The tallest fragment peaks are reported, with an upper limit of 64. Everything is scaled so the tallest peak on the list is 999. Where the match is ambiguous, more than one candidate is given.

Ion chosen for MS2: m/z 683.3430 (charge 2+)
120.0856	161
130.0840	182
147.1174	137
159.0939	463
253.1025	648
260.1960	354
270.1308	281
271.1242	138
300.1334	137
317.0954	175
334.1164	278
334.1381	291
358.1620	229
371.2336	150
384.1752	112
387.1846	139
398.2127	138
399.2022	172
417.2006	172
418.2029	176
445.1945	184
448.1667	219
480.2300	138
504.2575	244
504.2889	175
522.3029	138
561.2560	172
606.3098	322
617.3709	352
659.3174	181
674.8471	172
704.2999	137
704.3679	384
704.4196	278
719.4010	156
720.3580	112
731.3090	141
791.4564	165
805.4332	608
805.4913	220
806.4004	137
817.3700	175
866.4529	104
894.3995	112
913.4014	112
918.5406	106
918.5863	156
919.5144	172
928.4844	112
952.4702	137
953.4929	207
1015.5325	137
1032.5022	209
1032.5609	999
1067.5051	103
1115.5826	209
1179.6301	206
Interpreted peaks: 147.1174 y(1)+ +K, 260.1960 y(2)+ +L, 504.2575 y(4)+ +DE, 617.3709 y(5)+ +L, 704.3679 y(6)+ +S, 805.4332 y(7)+ +T, 918.5406 y(8)+ +I, 1032.5609 y(9)+ +N, 1179.6301 y(10)+ +M(+15.99), 334.1164 b(2)+ +WM(+15.99), 448.1667 b(3)+ +N, 561.2560 b(4)+ +I, 130.0840 y(1)-NH3+, 371.2336 y(3)-H2O+, 1015.5325 y(9)-NH3+, 731.3090 b(6)-H2O+, 674.8471 parent-NH3++, 358.1620 int(LDE), 417.2006 int(TSLD), 445.1945 int(SLDE), 159.0939 imm. W
Top candidate: WM(+15.99)NITSLDELK
How sure: 0.99
Mods: oxidation on M2; Elemental formula: C60H96N14O20S; Calculated monoisotopic mass: 1364.6646 Da; Error: +5.0 ppm; Explained intensity: 47%; Observed mass: 1364.671 Da

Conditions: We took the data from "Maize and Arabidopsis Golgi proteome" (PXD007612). Organisms in this study: Arabidopsis thaliana and Zea mays. Cleavage enzyme: trypsin. Measured on TripleTOF 5600.